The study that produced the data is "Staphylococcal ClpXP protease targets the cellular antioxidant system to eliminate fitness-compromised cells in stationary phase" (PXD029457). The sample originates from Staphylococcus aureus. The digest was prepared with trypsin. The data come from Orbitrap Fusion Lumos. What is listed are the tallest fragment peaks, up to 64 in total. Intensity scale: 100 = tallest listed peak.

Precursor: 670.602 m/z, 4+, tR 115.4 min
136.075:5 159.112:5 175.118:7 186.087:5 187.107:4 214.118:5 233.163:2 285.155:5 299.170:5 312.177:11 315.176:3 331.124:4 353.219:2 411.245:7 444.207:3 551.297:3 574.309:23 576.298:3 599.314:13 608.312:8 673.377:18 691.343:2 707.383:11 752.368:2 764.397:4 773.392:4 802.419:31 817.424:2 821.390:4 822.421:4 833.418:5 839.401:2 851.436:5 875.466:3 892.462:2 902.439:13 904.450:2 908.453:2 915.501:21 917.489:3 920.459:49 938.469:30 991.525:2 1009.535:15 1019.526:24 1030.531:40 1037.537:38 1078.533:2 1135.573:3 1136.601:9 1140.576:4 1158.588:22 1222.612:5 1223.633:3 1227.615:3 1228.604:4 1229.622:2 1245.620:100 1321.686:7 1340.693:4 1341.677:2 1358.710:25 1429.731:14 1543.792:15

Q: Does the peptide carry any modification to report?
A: Modifications to report: none.

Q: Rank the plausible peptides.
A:
1) VSGGLHGVGSSVVNALSQDLEVYVHR [0.99]

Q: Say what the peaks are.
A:
ion	m/z
imm. Y	136.08
a2	159.11
y1	175.12
internal NA	186.09
b2	187.11
internal VN	214.12
internal VNA	285.16
internal NAL	299.17
y2	312.18
internal SQD	331.12
y3	411.25
internal LSQD	444.21
b6	551.30
y4	574.31
b7	608.31
y5	673.38
b8	707.38
b9	764.40
y6	802.42
b10-H2O	833.42
b10	851.44
y7	915.50
b11-H2O	920.46
b11	938.47
a12	1009.54
b12-H2O	1019.53
y8	1030.53
b12	1037.54
b13	1136.60
y9-H2O	1140.58
y9	1158.59
y10-H2O	1227.62
y10-NH3	1228.60
y10	1245.62
b15	1321.69
y11-H2O	1340.69
y11-NH3	1341.68
y11	1358.71
y12	1429.73
y13	1543.79